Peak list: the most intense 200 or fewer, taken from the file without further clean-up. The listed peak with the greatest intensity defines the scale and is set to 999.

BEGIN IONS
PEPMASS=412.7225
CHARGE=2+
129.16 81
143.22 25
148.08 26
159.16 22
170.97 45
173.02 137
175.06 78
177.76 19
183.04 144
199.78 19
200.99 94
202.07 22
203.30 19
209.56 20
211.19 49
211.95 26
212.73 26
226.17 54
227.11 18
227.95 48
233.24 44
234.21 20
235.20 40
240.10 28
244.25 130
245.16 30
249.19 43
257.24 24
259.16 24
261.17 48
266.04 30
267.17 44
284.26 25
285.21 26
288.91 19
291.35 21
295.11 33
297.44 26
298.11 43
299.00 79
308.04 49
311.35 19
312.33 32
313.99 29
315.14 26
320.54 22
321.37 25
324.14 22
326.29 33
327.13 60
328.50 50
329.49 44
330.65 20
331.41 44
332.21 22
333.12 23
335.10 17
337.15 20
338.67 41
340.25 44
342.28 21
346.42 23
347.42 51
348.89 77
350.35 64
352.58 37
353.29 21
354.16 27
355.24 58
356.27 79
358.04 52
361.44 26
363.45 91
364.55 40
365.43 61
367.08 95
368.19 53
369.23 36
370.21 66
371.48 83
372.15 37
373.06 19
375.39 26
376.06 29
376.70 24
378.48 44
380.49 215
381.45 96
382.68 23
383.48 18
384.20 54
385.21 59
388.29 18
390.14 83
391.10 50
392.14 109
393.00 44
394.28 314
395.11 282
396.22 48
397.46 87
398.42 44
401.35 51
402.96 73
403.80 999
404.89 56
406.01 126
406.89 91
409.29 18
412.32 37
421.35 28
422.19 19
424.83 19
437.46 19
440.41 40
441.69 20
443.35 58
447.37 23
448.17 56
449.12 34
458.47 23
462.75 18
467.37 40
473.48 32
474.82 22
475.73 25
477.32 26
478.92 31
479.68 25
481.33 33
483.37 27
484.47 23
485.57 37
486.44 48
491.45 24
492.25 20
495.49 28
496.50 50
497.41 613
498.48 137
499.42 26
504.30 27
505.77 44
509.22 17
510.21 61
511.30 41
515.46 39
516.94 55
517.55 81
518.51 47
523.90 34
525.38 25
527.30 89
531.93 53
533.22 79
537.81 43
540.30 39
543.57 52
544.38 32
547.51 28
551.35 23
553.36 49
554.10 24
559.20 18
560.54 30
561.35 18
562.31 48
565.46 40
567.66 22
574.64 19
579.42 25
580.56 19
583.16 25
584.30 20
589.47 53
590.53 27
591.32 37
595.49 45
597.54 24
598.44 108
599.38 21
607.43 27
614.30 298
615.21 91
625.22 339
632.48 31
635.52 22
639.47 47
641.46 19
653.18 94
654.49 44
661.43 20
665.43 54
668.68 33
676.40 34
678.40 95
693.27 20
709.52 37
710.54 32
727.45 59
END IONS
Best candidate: RLGIGT(ph)K
Confidence: uncertain, 55%
Other possibilities: none
Marked peaks:
mz,ion
129.16,a1 or y1-H2O
200.99,y4-H3PO4^2
385.21,y3
403.80,precursor-H2O^2
440.41,b4
497.41,b5
678.40,b6

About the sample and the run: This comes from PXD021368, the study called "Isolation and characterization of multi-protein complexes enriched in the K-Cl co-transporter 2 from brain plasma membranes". The sample under study is from Mus musculus. Conditions of this sample: material: forebrain plasma membrane. Instrument: LTQ Orbitrap Velos. Fragment m/z values are accurate only to about 0.5.